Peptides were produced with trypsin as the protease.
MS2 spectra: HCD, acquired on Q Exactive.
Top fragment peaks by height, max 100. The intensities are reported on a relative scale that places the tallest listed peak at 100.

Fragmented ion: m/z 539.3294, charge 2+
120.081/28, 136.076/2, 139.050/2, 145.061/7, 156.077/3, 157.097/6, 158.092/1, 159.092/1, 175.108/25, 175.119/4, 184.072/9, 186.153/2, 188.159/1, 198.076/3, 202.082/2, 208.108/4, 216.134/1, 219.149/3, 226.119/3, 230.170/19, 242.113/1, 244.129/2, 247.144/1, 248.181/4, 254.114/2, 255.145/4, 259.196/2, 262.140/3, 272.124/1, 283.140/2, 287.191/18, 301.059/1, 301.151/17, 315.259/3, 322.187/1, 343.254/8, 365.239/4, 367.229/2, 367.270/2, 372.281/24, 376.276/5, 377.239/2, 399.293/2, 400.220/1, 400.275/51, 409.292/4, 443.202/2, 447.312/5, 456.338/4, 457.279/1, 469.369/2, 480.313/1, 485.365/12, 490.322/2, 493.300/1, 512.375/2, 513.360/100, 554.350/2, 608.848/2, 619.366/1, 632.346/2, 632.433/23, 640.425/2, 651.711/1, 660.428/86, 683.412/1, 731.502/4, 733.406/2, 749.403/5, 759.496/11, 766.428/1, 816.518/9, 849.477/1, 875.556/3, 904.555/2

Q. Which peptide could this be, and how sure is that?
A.
1. (tmt)-GILFVGSGV [near certain, 99%]

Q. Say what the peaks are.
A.
| m/z | ion |
|---|---|
| 513.360 | b3 |
| 660.428 | b4 |
| 400.275 | b2 |
| 120.081 | Imm-F |
| 175.108 | y2 |
| 372.281 | a2 |
| 632.433 | a4 |
| 230.170 | cleaved tag |
| 287.191 | b1 |
| 301.151 | y4-H2O |
| 485.365 | a3 |
| 759.496 | b5 |
| 816.518 | b6 |
| 184.072 | internal GSG-H2O |
| 145.061 | internal GS |
| 157.097 | y2-H2O |
| 731.502 | a5 |
| 262.140 | y3 |
| 219.149 | internal FV-CO |
| 259.196 | a1 |
| 202.082 | internal GSG |
| 244.129 | y3-H2O |
| 400.220 | y5-H2O |
| 247.144 | internal FV |